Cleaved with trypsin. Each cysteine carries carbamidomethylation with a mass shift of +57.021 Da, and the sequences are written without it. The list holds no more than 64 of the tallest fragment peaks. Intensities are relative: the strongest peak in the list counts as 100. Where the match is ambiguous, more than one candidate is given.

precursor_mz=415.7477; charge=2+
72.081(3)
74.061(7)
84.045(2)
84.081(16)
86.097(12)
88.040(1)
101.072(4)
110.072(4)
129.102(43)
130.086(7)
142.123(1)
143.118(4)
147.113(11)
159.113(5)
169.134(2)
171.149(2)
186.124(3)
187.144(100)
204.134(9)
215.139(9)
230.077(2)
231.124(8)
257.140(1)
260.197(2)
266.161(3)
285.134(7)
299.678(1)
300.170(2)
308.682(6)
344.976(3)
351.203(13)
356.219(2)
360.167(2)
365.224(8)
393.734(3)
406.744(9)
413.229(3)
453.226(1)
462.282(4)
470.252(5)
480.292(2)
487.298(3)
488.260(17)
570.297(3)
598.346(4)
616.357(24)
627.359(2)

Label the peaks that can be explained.
147.113 y1, 204.134 y2, 351.203 y3, 488.260 y4, 616.357 y5, 308.682 y5++, 365.224 y6++, 215.139 b2, 480.292 b4, 627.359 b5, 129.102 y1-H2O, 130.086 y1-NH3, 186.124 y2-H2O, 470.252 y4-H2O, 300.170 y5-NH3++, 462.282 b4-H2O, 74.061 a1, 187.144 a2, 406.744 parent-H2O++, 257.140 int HF-CO, 266.161 int KH, 285.134 int HF, 413.229 int KHF, 84.081 imm K-NH3, 86.097 imm L/I, 110.072 imm H

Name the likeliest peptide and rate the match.
TIKHFGK
Confidence: 99%

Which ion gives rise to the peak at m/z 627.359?
mz=627.359; ion=b5; description=the first 5 residues (TIKHF), charge 1+

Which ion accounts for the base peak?
Ion: a2. m/z: 187.144. Corresponds to the first 2 residues (TI), charge 1+, minus CO.